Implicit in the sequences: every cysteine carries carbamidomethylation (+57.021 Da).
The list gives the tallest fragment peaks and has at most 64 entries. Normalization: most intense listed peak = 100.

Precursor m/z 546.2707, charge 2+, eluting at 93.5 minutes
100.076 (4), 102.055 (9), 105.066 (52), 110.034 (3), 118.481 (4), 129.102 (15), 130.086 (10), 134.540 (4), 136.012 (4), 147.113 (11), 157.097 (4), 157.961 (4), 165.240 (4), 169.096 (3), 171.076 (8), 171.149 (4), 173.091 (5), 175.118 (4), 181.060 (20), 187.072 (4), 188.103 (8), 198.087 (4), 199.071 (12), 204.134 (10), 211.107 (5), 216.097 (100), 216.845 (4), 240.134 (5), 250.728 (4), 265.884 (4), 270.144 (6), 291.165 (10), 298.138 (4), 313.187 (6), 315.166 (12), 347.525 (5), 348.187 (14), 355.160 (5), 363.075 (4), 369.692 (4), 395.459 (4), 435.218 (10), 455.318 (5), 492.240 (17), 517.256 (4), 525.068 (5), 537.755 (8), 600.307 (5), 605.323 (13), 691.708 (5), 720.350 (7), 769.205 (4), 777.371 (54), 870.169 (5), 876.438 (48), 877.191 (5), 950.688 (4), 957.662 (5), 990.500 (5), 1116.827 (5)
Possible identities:
#1 SQVGDLGSGSGK, 0.99
Modified residues: none; Calculated monoisotopic mass: 1090.5255 Da; Precursor mass error: +1.3 ppm; Matched intensity: 61%; Cleavages seen: 10 of 11; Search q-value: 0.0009; Protein: ATPase inhibitor, mitochondrial (bma-mai-2, A0A0H5S4E0); Location: 22-33; Protein's organism: Brugia malayi; Precursor neutral mass: 1090.527 Da
What each peak is: 129.102 y1-H2O, 130.086 y1-NH3, 147.113 y1, 157.097 internal VG, 188.103 a2, 198.087 b2-H2O, 199.071 b2-NH3, 204.134 y2, 216.097 b2, 291.165 y3, 298.138 b3-NH3, 315.166 b3, 348.187 y4, 355.160 b4-NH3, 435.218 y5, 492.240 y6, 537.755 p-NH3 2+, 605.323 y7, 720.350 y8, 777.371 y9, 876.438 y10

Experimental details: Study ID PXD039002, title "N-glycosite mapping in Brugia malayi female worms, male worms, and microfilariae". The specimen is from Brugia malayi. Sample details: material: whole worms; time: adult male; treatment: PNGase F deglycosylation in 18O water; extract: total tryptic peptides (no enrichment). Enzyme used for proteolysis: trypsin. Mass spectrometer: Q Exactive.